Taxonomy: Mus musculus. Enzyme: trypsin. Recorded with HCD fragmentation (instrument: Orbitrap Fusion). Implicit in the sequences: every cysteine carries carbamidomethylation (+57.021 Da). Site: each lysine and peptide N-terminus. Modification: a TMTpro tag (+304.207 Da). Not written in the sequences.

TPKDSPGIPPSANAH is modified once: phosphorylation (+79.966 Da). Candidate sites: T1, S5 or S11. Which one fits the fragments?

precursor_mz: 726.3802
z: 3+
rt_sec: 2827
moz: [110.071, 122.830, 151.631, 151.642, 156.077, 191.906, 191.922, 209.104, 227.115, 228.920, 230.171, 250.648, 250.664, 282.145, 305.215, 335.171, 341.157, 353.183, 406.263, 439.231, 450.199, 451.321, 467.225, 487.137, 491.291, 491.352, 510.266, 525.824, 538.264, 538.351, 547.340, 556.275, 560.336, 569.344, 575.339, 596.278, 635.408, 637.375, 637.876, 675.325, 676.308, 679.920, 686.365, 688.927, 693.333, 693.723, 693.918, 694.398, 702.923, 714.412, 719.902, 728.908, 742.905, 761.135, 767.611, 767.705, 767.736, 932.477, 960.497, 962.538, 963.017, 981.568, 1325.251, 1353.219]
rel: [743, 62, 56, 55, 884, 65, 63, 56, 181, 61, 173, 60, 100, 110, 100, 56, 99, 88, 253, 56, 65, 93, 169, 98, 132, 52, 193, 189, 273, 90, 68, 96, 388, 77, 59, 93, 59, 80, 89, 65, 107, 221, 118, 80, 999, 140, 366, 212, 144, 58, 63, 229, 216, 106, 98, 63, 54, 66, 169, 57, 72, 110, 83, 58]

The modification is located at S5, i.e. TPKDS[Phospho]PGIPPSANAH. It is S5, and not T1, that fits b1 at 406.263 and b4++ at 525.824. The site that agrees with y7 at 693.333, b8++ at 742.905 and y10 at 960.497 is S5 and not S11.

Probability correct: 0.99
Peak assignments:
mz,ion
110.071,Imm-H
156.077,y1
209.104,y2-H2O
227.115,y2
282.145,int(PPS)
305.215,intact tag
341.157,y3
353.183,int(PPSA)
406.263,b1
467.225,int(PPSAN)
525.824,b4++
538.264,int(PPSANA)
560.336,b5-H3PO4++
596.278,y6
637.375,b7-H3PO4++
637.876,b7-H3PO4++ isotope
675.325,y7-H2O
676.308,y7-NH3
686.365,b7++
693.333,y7
693.723,prec-H3PO4+++
693.918,b8-H3PO4++
742.905,b8++
960.497,y10
962.538,b14-H3PO4++